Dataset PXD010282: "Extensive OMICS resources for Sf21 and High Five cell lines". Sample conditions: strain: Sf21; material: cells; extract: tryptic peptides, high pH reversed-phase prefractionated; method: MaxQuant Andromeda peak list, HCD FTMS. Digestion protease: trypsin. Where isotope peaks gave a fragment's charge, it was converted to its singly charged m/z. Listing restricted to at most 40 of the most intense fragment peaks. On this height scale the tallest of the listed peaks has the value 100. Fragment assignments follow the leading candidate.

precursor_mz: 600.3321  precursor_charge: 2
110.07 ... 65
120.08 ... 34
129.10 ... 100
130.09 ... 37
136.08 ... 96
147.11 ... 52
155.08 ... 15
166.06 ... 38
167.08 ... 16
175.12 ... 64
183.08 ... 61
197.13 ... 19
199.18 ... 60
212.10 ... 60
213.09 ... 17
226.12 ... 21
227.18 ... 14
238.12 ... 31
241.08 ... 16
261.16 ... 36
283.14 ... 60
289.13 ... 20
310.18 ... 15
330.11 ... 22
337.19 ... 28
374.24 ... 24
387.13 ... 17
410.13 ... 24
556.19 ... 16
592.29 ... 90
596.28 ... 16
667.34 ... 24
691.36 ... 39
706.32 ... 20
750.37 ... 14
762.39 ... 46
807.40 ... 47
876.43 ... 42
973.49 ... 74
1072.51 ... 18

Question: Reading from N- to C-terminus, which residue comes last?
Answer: R, that is, arginine.

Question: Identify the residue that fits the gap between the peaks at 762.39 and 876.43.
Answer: The two peaks differ by 114.04; this matches asparagine (N), residue mass 114.04.

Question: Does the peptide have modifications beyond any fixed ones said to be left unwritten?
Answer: Yes, namely carbamidomethylation on C9.

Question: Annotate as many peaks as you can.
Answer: 175.12 is y1, 199.18 is a2, 227.18 is b2, 283.14 is int(PNA), 592.29 is y5, 691.36 is y6, 762.39 is y7, 876.43 is y8, 973.49 is y9

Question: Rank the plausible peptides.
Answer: IIPNAVGVC(+57.02)TR [secure]

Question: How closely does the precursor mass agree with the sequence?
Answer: The m/z should be 600.3319 in theory, so the error is +0.3 ppm.